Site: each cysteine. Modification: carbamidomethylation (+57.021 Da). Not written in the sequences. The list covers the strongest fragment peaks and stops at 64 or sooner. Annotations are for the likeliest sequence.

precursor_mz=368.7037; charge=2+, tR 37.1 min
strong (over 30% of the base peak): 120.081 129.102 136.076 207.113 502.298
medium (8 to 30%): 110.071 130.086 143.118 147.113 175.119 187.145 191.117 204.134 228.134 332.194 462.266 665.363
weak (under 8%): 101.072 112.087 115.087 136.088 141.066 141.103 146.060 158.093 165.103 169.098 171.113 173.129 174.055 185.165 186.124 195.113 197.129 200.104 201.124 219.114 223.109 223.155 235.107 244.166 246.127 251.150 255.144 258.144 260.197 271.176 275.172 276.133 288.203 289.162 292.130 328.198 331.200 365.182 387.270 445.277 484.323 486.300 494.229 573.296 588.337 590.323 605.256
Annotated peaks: 147.113 = y1 +K | 204.134 = y2 +G | 275.172 = y3 +A | 332.194 = y4 +G | 445.277 = y5 +L | 502.298 = y6 +G | 665.363 = y7 +Y | 235.107 = b2 +AY | 292.130 = b3 +G | 129.102 = y1-H2O | 130.086 = y1-NH3 | 186.124 = y2-H2O | 258.144 = y3-NH3 | 207.113 = a2 | 143.118 = internal-GL-CO | 171.113 = internal-GL | 228.134 = internal-GLG | 136.076 = imm Y
Proposed peptides:
* AYGLGAGK | 99%
Mods: none
Theoretical neutral mass: 735.3915 Da
Error: +1.8 ppm
Backbone bonds with an ion: 7 of 7
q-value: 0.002
From protein: Hsp70 chaperone Ssb (SSB1, Q5A397)
Neutral mass: 735.393 Da

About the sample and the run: The proteins had been digested by trypsin. These are HCD spectra.